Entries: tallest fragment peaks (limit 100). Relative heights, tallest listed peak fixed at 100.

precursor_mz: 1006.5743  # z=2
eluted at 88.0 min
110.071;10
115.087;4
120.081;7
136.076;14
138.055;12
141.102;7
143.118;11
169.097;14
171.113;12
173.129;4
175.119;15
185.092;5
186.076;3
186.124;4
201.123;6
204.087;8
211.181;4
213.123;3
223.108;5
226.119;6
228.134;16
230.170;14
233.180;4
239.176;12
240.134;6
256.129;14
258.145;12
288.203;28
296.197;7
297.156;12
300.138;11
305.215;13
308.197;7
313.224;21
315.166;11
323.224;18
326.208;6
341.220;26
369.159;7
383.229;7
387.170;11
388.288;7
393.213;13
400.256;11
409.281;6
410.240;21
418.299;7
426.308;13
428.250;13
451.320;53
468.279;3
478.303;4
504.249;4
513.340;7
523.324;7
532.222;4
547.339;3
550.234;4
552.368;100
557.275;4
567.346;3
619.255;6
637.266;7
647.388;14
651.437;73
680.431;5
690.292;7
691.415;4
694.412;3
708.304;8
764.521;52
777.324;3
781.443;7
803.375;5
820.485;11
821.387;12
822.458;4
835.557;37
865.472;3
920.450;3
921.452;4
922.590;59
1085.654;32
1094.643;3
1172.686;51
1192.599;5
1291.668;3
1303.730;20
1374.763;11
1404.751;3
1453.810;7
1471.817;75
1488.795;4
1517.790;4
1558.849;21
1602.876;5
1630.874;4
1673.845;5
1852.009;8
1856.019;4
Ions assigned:
451.32: y1 +K[TMTpro]
552.37: y2 +T
651.44: y3 +V
764.52: y4 +L
835.56: y5 +A
922.59: y6 +S
1085.65: y7 +Y
1172.69: y8 +S
1303.73: y9 +M
1374.76: y10 +A
1471.82: y11 +P
1558.85: y12 +S
171.11: b2 +IG
341.22: b4 +IG
1453.81: y11-H2O
523.32: b6-H2O
691.42: b8-H2O
822.46: b9-H2O
143.12: a2
313.22: a4
141.10: internal PA-CO
169.10: internal PA
173.13: internal LS-CO
185.09: internal SP
201.12: internal LS
228.13: internal GIG
240.13: internal GLS-H2O
256.13: internal SPA
258.15: internal GLS
300.14: internal PAM
387.17: internal SPAM
550.23: internal PAMSY
637.27: internal PAMSYS
136.08: imm Y
305.22: whole tag
Candidate sequences: {"IGIGLSPAMSYSALVTK[TMTpro]": "very strong"}
Mods: a TMTpro tag on K17
Formula: C85[13C]7H155N19[15N]2O26S
Explained intensity: 63%
Bonds covered: 14 of 16
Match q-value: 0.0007
Stretches of unproven order: I1-G2, I3-G4

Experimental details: The analysed material came from Rattus norvegicus. Sample details: material: hippocampus; time: young adult (8 weeks old at start); tmt mix: ethanol gavage and water gavage rats; fraction: 15. The digest was prepared with trypsin. The mass spectrometer used for acquisition was Q Exactive HF.